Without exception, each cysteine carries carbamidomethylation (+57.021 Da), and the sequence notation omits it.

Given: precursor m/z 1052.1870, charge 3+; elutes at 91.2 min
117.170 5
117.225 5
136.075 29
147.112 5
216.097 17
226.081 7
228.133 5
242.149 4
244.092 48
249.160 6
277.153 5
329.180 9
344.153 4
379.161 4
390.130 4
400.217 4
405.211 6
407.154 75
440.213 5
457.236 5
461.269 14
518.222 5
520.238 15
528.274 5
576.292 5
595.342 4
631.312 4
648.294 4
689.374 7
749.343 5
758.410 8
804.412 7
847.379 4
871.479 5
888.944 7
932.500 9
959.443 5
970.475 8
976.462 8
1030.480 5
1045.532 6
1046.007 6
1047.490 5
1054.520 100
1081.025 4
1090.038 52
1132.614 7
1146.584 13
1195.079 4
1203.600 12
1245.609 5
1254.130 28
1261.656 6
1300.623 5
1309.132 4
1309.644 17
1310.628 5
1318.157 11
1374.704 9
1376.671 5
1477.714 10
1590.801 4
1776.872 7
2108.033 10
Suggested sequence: NEYLQTNLAPAYGELTDESIKDLDNSLK
Estimated probability: 0.99
Molecular formula: C137H216N34O51
Monoisotopic mass: 3153.5354 Da
Intensity explained: 91%
Bonds covered: 21 of 27
Source protein: Uncharacterized protein (Mp_5g06020, A0AAF6BFF6)
Residues: 38-65
Organism: Marchantia polymorpha
Fragment matches: 136.075: imm. Y; 147.112: y1; 216.097: a2; 226.081: b2-H2O; 228.133: int(NL); 242.149: int(LQ); 244.092: b2; 249.160: int(YL-CO); 277.153: int(YL); 329.180: int(TNL); 344.153: int(QTN); 379.161: a3; 390.130: b3-NH3; 400.217: int(TNLA); 405.211: int(YLQ); 407.154: b3; 457.236: int(LQTN); 461.269: y4; 518.222: int(PAYGE); 520.238: b4; 576.292: y5; 648.294: b5; 689.374: y6; 749.343: b6; 804.412: y7; 888.944: y16^2; 932.500: y8; 959.443: b8-NH3; 970.475: y17^2; 976.462: b8; 1030.480: b9-NH3; 1046.007: y19-NH3^2; 1054.520: y19^2; 1081.025: y20-H2O^2; 1090.038: y20^2; 1132.614: y10; 1146.584: y21^2; 1195.079: y22-NH3^2; 1203.600: y22^2; 1245.609: y23-NH3^2; 1254.130: y23^2; 1261.656: y11; 1309.132: y24-H2O^2; 1309.644: y24-NH3^2; 1318.157: y24^2; 1374.704: y25^2; 1376.671: y12; 1477.714: y13; 1590.801: y14; 1776.872: y16; 2108.033: y19

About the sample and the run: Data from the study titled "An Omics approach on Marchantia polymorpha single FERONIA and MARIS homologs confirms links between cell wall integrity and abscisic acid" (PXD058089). The origin of the sample is Marchantia polymorpha. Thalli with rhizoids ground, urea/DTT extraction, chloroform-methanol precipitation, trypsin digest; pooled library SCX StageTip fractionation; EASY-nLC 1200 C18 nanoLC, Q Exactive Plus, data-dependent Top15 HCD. The sample: run type: fraction series; material: thallus with rhizoids; pooled conditions: Tak-1, Tak-2, Mpfer-1, Mpmri-1; extract: strong cation exchange fractionation; fraction: SCX fraction 5. Protease: trypsin. The fragmentation method was HCD, and the measurements were made on Q Exactive Plus.